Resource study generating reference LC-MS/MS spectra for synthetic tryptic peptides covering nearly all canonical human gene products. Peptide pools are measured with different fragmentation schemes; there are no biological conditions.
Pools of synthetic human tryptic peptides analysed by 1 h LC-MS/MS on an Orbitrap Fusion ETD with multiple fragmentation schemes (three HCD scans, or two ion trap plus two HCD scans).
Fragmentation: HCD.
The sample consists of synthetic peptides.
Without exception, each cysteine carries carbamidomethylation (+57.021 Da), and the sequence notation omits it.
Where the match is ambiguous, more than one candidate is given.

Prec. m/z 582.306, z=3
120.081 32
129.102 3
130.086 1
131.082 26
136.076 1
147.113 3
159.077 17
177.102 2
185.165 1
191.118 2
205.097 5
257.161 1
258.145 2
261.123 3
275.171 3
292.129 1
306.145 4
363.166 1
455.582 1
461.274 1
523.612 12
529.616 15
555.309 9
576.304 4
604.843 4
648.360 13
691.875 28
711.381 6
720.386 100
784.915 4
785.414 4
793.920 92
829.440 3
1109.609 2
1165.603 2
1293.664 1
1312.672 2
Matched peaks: [(120.081, "imm F"), (129.102, "y1-H2O"), (130.086, "y1-NH3"), (131.082, "a2"), (147.113, "y1"), (159.077, "b2"), (177.102, "int(FG-CO)"), (205.097, "int(FG)"), (257.161, "y2-H2O"), (258.145, "y2-NH3"), (275.171, "y2"), (292.129, "int(FGS)"), (306.145, "b3"), (363.166, "b4"), (461.274, "y4"), (529.616, "y14³⁺"), (555.309, "y9²⁺"), (576.304, "parent-H2O³⁺"), (604.843, "y10²⁺"), (648.360, "y11²⁺"), (691.875, "y12²⁺"), (711.381, "y13-H2O²⁺"), (720.386, "y13²⁺"), (784.915, "y14-H2O²⁺"), (785.414, "y14-NH3²⁺"), (793.920, "y14²⁺"), (829.440, "y15²⁺"), (1109.609, "y9")]
Leading candidate: SAFGSSVPRTFFSVQK (0.99)
Modifications: none
Chemical formula: C80H121N21O23
Theoretical neutral mass: 1743.8944 Da
Cleavages seen: 10 of 15
Residues whose order the peaks leave open: P8-F12, S13-V14